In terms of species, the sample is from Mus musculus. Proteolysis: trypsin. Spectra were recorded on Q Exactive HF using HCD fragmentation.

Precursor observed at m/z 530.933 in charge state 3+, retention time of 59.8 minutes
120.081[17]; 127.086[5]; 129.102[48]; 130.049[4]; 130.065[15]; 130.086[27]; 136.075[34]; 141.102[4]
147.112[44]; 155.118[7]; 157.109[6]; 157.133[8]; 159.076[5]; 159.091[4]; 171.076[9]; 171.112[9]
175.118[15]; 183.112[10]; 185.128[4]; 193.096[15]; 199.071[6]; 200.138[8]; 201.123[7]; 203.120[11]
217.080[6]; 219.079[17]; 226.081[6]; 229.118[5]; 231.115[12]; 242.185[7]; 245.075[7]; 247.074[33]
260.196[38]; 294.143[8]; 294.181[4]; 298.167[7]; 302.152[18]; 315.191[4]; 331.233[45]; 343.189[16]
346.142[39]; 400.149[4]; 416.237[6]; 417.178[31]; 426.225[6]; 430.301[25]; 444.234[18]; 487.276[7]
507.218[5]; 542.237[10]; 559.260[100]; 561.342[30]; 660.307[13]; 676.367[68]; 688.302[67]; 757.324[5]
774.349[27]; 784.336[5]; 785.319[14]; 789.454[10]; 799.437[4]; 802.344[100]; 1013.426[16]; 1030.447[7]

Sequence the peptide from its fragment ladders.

With a charge of 3+, the precursor at m/z 530.933 amounts to 1589.777 Da as a neutral molecule.

y series, C-terminal end first, starting from the mass of water plus a proton (19.018):
y1 147.112: +128.094 = K
y2 260.196: +113.084 = L/I
y3 331.233: +71.037 = A
y4 430.301: +99.068 = V
y5 561.342: +131.041 = M
y6 676.367: +115.025 = D
y7 789.454: +113.087 = L/I
Subtract the last y ion from the whole peptide (MH+): 801.33 = an unread stretch

From the N-terminus, the b series, with one proton (1.007) as its origin:
b2 343.189: +342.182 = perhaps R + W (order unknown)
b3 444.234: +101.045 = T
b4 559.260: +115.026 = D
b5 688.302: +129.042 = E
b6 802.344: +114.042 = N
b8 1030.447: +228.103 = perhaps D + L/I, or E + V, or M + P, or N + N (order unknown)

That gives <342.182>TDENLDMVALK; these steps do not settle the rest. Each L may be isoleucine.

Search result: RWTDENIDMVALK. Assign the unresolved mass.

342.182: RW, 342.180 by calculation
Calculated mass 1589.787 Da; observed 1589.777 Da.

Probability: 0.99
Marked peaks:
y1 +K: 147.112
y2 +L: 260.196
y3 +A: 331.233
y4 +V: 430.301
y5 +M: 561.342
y6 +D: 676.367
y7 +I: 789.454
b2 +RW: 343.189
b3 +T: 444.234
b4 +D: 559.260
b5 +E: 688.302
b6 +N: 802.344
b8 +ID: 1030.447
y1-18: 129.102
y1-17: 130.086
y2-18: 242.185
b3-18: 426.225
b4-17: 542.237
b6-18: 784.336
b6-17: 785.319
b8-17: 1013.426
b8-17^2: 507.218
a2: 315.191
a3: 416.237
a5: 660.307
a6: 774.349
internal-AL-28: 157.133
internal-VA: 171.112
internal-AL: 185.128
internal-TD-18: 199.071
internal-ID-28: 201.123
internal-MV-28: 203.120
internal-TD: 217.080
internal-DM-28: 219.079
internal-ID: 229.118
internal-MV: 231.115
internal-DE: 245.075
internal-DM: 247.074
internal-MVA: 302.152
internal-DMV: 346.142
internal-DMVA: 417.178
imm(W): 159.091